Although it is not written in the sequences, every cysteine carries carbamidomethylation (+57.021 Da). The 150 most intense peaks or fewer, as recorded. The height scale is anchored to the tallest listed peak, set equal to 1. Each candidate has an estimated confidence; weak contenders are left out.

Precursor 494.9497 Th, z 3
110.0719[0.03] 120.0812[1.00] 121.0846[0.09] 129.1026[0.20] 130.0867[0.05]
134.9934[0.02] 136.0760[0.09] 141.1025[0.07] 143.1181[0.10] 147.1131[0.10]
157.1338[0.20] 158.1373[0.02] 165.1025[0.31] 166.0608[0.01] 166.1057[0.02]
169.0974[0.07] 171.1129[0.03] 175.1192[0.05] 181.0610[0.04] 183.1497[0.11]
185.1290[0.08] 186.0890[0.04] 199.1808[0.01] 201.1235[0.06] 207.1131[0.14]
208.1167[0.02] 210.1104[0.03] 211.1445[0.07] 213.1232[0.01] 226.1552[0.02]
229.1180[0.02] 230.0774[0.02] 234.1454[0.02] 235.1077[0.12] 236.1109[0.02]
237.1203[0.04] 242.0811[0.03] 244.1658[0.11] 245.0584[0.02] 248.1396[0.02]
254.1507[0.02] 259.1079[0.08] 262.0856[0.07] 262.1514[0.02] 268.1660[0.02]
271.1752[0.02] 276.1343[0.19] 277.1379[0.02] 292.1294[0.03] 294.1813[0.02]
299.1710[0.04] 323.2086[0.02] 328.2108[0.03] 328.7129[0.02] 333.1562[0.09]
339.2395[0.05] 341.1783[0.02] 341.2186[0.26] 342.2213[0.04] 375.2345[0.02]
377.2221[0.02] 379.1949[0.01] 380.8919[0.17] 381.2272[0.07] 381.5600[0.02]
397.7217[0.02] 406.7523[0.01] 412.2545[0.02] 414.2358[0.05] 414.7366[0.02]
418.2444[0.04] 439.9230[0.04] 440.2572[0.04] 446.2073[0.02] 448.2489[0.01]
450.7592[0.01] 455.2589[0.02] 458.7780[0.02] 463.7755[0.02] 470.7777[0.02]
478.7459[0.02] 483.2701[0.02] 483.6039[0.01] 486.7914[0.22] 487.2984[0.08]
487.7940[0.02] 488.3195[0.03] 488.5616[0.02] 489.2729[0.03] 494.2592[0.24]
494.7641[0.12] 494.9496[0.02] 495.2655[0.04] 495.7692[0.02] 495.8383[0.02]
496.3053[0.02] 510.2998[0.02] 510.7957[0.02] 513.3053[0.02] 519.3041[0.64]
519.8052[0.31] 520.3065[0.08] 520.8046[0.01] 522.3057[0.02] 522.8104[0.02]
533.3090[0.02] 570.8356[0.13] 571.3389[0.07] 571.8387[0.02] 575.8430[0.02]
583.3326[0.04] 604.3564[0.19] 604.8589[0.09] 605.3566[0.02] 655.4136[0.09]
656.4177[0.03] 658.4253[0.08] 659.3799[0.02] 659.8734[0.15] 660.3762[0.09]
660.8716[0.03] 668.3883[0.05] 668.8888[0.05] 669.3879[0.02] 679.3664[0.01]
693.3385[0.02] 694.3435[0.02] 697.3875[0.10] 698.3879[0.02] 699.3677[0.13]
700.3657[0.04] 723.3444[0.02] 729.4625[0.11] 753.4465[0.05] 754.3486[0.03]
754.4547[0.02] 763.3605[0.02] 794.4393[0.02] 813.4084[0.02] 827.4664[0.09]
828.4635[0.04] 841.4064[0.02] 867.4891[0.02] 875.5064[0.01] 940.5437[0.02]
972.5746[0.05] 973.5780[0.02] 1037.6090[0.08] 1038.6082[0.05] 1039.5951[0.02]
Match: FQGIPLKGETAPPK [very strong, 99%]
Calculated monoisotopic mass: 1481.8242 Da; Mass error: +2.1 ppm; Intensity explained: 51%; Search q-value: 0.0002; Species: Pristionchus pacificus; Order taken from the database: G8-E9
Marked peaks: 147.1131 y1, 244.1658 y2, 341.2186 y3, 171.1129 y3^2, 412.2545 y4, 513.3053 y5, 699.3677 y7, 827.4664 y8, 414.2358 y8^2, 940.5437 y9, 470.7777 y9^2, 1037.6090 y10, 519.3041 y10^2, 575.8430 y11^2, 604.3564 y12^2, 668.3883 y13^2, 276.1343 b2, 333.1562 b3, 129.1026 y1-H2O, 130.0867 y1-NH3, 226.1552 y2-H2O, 323.2086 y3-H2O, 341.1783 y7-H2O^2, 510.2998 y10-H2O^2, 659.3799 y13-H2O^2, 259.1079 b2-NH3, 248.1396 a2, 489.2729 prec-NH3^3, 494.9496 prec^3, 141.1025 int(AP-CO), 169.0974 int(AP), 183.1497 int(IP-CO), 186.0890 int(QG), 211.1445 int(IP), 268.1660 int(GIP), 299.1710 int(QGI), 339.2395 int(PLK), 120.0812 immonium F, 121.0846 immonium F 13C, 277.1379 b2 13C, 342.2213 y3 13C, 414.7366 y8^2 13C, 519.8052 y10^2 13C, 520.3065 y10^2 13C2, 520.8046 y10^2 13C3, 604.8589 y12^2 13C, 605.3566 y12^2 13C2, 668.8888 y13^2 13C, 669.3879 y13^2 13C2, 700.3657 y7 13C, 828.4635 y8 13C, 1038.6082 y10 13C
Likely also present: NM(ox)AGLLLSR, charge 2, m/z 495.77; its peaks: 175.1192 y1, 262.0856 b2, 262.1514 y2, 375.2345 y3, 488.3195 y4, 658.4253 y6, 729.4625 y7

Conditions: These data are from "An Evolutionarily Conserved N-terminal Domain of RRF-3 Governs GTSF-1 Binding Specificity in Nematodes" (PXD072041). The study covers Caenorhabditis briggsae and Pristionchus pacificus. Gravid adult lysate immunoprecipitation; short SDS-PAGE run, in-gel trypsin digestion, StageTip desalting; nano-LC C18 94 min gradient on Q Exactive Plus, top 10 data-dependent acquisition, label-free quantification with MaxQuant. Recorded for this sample: material: whole animals (gravid adults); genotype: wild type; treatment: IgG control (rabbit IgG); time: adult; extract: immunoprecipitation. Proteins were subjected to digestion with trypsin. Recorded with HCD fragmentation (instrument: Q Exactive Plus).